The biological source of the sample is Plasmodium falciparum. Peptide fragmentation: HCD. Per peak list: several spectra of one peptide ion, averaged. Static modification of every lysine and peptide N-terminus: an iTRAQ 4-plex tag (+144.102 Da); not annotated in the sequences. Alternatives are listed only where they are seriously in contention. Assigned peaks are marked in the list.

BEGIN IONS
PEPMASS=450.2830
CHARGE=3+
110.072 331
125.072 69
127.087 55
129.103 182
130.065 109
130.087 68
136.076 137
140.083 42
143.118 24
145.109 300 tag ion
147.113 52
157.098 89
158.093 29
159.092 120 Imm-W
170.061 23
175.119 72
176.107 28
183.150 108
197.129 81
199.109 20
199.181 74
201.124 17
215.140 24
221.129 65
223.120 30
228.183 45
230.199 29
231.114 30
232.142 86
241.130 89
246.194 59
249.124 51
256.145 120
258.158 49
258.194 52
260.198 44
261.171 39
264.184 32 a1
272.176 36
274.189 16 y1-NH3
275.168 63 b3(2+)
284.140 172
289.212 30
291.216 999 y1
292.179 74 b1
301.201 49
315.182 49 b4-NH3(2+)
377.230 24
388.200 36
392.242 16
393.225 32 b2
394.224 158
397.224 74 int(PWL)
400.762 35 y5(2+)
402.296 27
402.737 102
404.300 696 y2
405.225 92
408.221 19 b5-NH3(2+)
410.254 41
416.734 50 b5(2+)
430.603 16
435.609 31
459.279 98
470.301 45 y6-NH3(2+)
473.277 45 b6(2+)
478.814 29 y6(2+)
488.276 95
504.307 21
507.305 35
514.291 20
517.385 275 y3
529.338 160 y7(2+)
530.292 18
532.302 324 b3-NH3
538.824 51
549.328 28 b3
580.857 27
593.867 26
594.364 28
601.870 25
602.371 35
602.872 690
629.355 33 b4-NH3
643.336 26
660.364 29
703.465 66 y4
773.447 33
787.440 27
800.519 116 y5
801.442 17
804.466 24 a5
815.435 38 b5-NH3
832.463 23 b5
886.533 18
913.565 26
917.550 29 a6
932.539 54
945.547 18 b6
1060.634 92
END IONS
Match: FTRPWLLK [99%]
Mods: only the fixed ones; Theoretical neutral mass: 1347.8271 Da; Bond coverage: 7 of 7; Stretches of unproven order: none